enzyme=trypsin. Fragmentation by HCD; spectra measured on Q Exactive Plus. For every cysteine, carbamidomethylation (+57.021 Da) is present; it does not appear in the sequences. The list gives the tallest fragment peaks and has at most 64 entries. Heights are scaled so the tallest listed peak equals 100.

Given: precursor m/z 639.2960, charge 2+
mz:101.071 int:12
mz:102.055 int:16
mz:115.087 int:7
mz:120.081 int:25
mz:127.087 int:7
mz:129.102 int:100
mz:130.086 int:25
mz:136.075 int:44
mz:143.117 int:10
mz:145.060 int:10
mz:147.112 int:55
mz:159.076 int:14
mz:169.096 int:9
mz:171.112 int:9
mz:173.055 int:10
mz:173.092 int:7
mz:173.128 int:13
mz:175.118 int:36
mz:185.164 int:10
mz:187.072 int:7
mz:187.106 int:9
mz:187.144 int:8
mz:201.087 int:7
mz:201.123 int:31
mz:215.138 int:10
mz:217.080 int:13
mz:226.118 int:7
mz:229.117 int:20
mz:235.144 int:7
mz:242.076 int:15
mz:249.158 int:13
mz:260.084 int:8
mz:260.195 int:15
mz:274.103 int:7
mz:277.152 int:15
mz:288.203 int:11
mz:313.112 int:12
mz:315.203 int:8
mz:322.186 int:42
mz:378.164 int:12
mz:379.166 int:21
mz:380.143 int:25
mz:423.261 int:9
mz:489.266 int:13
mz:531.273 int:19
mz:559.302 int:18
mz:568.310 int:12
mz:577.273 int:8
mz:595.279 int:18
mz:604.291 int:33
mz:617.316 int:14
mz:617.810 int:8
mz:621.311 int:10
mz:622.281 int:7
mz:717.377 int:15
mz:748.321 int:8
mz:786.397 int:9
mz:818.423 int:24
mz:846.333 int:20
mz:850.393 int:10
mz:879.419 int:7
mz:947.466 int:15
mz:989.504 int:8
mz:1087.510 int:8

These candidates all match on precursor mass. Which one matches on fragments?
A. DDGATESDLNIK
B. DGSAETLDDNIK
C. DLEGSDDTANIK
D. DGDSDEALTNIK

B (DGSAETLDDNIK). b and y ions matched to peaks: 3 for A, 9 for B, 3 for C and 3 for D.

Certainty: 0.99
Fragment annotation:
147.11,y1
260.20,y2
489.27,y4
604.29,y5
717.38,y6
818.42,y7
947.47,y8
173.06,b2
260.08,b3
129.10,y1-H2O
130.09,y1-NH3
242.08,b3-H2O
313.11,b4-H2O
145.06,a2
102.06,immonium E